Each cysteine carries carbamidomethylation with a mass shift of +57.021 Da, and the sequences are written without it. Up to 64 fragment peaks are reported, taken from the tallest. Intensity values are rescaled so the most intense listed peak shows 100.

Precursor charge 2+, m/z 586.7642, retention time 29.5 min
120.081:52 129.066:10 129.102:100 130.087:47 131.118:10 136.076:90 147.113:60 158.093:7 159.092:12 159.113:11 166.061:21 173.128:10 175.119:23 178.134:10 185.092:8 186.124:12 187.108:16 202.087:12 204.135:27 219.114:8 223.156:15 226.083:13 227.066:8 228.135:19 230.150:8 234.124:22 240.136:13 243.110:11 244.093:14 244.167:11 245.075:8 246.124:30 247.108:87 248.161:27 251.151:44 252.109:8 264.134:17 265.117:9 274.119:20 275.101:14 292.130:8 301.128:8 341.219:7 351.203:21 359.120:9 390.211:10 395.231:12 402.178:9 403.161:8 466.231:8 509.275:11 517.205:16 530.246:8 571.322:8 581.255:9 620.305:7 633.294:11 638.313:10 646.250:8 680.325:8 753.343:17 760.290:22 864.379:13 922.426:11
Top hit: QYQDENFTK
Probability: 99%
Modified residues: none
Calculated mass: 1171.5146 Da
Precursor mass error: -0.6 ppm
Explained intensity: 49%
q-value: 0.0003
Residues whose order the peaks leave open: Q1-Y2
Peak annotations: y1-H2O at 129.102, imm Y at 136.076, y1 at 147.113, imm F at 120.081, y1-NH3 at 130.087, y2 at 248.161, b6-H2O at 760.290, b2-H2O at 274.119, a2 at 264.134, y6 at 753.343, b4-H2O at 517.205, b2-NH3 at 275.101, y7-NH3 at 864.379, y3 at 395.231, y4 at 509.275, y5 at 638.313, int DEN at 359.120, b3-H2O at 402.178, b2 at 292.130, b5-H2O at 646.250, b3-NH3 at 403.161, y2-H2O at 230.150, y5-H2O at 620.305
Probable second peptide in the scan: LHNQVDDFGK, 2+, precursor 586.79. Ions: y2 at 204.135, b2 at 251.151, y3 at 351.203, y4 at 466.231, y5 at 581.255, y6 at 680.325, y8 at 922.426

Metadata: Digestion was done with trypsin. Recorded with HCD fragmentation (instrument: Q Exactive).